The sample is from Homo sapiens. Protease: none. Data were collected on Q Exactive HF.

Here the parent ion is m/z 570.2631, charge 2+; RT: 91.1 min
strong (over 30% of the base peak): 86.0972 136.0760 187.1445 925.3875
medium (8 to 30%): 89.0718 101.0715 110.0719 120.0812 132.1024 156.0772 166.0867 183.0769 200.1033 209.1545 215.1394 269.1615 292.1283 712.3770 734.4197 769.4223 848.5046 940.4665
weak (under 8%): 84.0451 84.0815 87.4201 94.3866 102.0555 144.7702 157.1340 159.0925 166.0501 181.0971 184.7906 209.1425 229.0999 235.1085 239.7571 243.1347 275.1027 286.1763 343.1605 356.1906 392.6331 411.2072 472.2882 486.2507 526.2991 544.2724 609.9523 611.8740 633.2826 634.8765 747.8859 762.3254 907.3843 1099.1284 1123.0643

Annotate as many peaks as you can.
84.0451: imm E-H2O
86.0972: imm L/I
102.0555: imm E
110.0719: imm H
120.0812: imm F
132.1024: y1+
136.0760: imm Y
187.1445: a2+
215.1394: b2+
269.1615: y2+
633.2826: y5+
762.3254: y6+
907.3843: y7-H2O+
925.3875: y7+

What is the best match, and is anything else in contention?
TLYENCFHI
Reliability: secure

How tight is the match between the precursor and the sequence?
A theoretical m/z of 570.2631 puts the error at -0.1 ppm.

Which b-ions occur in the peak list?
b2.

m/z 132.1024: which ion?
Identity of m/z 132.1024: y1+ - the last residue (I), charge 1+.